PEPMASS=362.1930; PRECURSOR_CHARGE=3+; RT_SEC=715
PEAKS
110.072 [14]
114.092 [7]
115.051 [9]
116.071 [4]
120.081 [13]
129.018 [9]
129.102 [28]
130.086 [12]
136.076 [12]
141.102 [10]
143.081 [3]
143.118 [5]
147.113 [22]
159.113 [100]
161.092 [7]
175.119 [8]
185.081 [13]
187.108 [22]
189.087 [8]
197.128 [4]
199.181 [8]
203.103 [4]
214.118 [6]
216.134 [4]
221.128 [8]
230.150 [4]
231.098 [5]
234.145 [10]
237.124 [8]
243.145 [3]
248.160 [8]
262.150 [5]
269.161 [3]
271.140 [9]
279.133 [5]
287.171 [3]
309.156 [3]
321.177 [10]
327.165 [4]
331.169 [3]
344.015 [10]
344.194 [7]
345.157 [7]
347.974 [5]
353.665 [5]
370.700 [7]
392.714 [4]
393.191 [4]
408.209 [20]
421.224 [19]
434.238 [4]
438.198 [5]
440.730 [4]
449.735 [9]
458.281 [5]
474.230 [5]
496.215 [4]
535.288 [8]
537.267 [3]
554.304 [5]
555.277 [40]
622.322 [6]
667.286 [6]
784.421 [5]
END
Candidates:
1) SVTK[GG]FSSSK (very strong)
Chemical formula: C46H77N13O17; Monoisotopic mass: 1083.5560 Da; Mass error: +1.0 ppm; Share of listed intensity explained: 50%; Bond coverage: 6 of 8; Observed mass: 1083.557 Da
What each peak is: a(2) (159.11); y(5) (555.28); y(1)-18 (129.10); y(1) (147.11); b(2) (187.11); y(4) (408.21); imm. F (120.08); y(1)-17 (130.09); y(3) (321.18); y(2) (234.15); y(7)^2 (449.74); y(3)^2 (161.09); internal TK[GG] (344.19); y(2)-18 (216.13); y(7)-18^2 (440.73); y(5)-18 (537.27)

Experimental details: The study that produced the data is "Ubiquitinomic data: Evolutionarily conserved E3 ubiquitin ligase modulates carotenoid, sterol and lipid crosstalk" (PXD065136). The sample under study is from Phaffia rhodozyma. Sample conditions: strain: CBS 6938; genotype: wild type; material: cells; time: 12 h culture; extract: K-ε-GG ubiquitin remnant peptide enrichment. Protease: trypsin. Acquisition details: instrument Q Exactive HF-X, fragmentation HCD.